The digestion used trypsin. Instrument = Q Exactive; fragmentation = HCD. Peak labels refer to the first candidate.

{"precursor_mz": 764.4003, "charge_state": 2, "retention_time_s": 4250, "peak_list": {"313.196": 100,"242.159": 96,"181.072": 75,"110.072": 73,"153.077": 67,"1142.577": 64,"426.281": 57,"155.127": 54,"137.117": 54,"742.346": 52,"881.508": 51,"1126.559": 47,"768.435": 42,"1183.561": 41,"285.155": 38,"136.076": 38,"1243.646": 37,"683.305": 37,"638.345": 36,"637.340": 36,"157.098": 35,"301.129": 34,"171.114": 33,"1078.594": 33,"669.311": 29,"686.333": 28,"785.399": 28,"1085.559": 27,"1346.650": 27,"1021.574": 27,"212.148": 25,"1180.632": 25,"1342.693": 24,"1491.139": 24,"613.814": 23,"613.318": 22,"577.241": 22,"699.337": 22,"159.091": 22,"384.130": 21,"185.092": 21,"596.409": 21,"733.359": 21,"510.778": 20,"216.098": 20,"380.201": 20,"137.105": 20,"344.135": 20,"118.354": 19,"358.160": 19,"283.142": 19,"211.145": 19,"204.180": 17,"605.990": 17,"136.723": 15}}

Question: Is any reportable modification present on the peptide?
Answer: Yes. On the peptide: oxidation on M7 and a heavy SILAC label on K15.

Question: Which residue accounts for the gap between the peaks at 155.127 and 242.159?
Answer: The gap is 87.032, which matches serine (S), residue mass 87.032.

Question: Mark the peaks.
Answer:
y1	155.13
y2	242.16
y3	313.20
y4	426.28
y7	768.44
y12	1243.65
b2	171.11
b3	285.16
y1-H2O	137.12
y10-CH4SO	1021.57
y11-CH4SO	1078.59
y12-H2O++	613.32
y12-NH3++	613.81
y14-NH3++	699.34
internal TGG	216.10

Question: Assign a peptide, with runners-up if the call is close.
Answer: IGNTGGM[Oxidation]LDNILASK[Label:13C(6)15N(2)] [99%]

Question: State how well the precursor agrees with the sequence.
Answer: That is an error of +0.4 ppm, since the calculated m/z is 764.4000.

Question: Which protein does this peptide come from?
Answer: ATP-citrate synthase (ACLY, P53396), residues 636 to 650.

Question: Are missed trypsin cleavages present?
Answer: No.